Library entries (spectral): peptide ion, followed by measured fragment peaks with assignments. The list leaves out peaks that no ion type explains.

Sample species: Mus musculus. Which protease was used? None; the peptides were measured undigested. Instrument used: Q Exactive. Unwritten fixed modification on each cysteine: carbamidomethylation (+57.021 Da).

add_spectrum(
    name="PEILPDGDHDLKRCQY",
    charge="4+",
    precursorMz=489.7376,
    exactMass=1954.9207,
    data=[(102.06,75,"Imm-E"),(110.07,234,"Imm-H"),(136.08,213,"Imm-Y"),(182.08,53,"y1"),(199.11,215,"a2"),(199.18,200,"internal IL-CO"),(213.09,71,"internal PD"),(215.14,417,"internal EI-CO"),(227.10,424,"b2"),(227.18,53,"internal IL"),(243.13,197,"internal EI"),(253.09,54,"internal DH"),(340.19,384,"b3"),(385.13,59,"internal PDGD"),(425.14,54,"internal DGDH"),(425.28,62,"a4"),(453.27,186,"b4"),(754.36,104,"y5"),(867.45,304,"y6"),(982.48,89,"y7"),(1102.51,42,"y8-NH3"),(1119.52,416,"y8"),(1291.58,535,"y10"),(1389.57,77,"y11-NH3"),(1406.60,333,"y11"),(1485.64,85,"y12-H2O"),(1503.66,999,"y12"),(1616.74,100,"y13")]
)
Conf.: firm, 99%

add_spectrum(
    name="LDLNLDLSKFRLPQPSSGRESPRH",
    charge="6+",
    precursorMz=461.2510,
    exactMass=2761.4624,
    data=[(110.07,59,"Imm-H"),(120.08,60,"Imm-F"),(200.14,146,"internal LN-CO"),(201.12,568,"a2"),(211.11,39,"b2-H2O"),(216.13,20,"internal SK"),(226.12,15,"internal PQ"),(228.13,95,"internal LN"),(229.12,158,"b2"),(343.16,49,"internal DLN"),(456.24,21,"b4"),(496.26,17,"y4"),(925.46,62,"y8"),(1012.48,79,"y9"),(1109.54,489,"y10"),(1334.65,86,"y12"),(1733.88,21,"y15-NH3"),(1750.90,346,"y15"),(1878.99,235,"y16"),(1948.00,114,"y17-H2O"),(1966.02,526,"y17"),(2079.11,494,"y18"),(2176.11,159,"y19-H2O"),(2194.14,999,"y19"),(2307.22,353,"y20"),(2404.24,310,"y21-NH3"),(2421.26,452,"y21")]
)
Conf.: firm, 99%